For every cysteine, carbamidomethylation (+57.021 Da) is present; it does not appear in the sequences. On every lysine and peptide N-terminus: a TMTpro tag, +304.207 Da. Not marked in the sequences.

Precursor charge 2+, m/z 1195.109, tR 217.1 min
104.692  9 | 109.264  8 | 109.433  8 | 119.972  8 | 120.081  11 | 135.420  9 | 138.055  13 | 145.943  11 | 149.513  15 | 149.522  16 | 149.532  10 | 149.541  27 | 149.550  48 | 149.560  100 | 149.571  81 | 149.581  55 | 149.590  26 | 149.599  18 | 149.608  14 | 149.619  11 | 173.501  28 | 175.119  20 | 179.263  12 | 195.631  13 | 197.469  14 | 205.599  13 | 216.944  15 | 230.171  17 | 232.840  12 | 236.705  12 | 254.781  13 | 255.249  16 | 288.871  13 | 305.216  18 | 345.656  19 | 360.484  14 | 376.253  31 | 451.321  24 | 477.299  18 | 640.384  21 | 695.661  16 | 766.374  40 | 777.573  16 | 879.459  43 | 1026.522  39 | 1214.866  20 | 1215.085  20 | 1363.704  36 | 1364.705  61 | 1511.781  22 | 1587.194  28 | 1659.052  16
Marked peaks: {"y1": 175.119, "y13": 1363.704, "b1": 376.253, "b2": 477.299, "b4": 766.374, "b5": 879.459, "b6": 1026.522, "F immonium": 120.081, "whole tag": 305.216}
Best match: ATCELFPNQSFLASGSSIR, probability 90%
Mods: only the fixed ones; Explained intensity: 21%; Cleavages seen: 6 of 18; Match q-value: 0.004; Protein: Septin-10 (Septin10, Q8C650); Observed mass: 2388.203 Da; Residues the ladder does not order: C3-E4, P7-I18

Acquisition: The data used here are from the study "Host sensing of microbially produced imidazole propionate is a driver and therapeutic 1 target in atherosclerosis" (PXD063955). Sample origin: Mus musculus. Proteins were proteolysed with trypsin. Spectra from Orbitrap Fusion, fragmentation method HCD.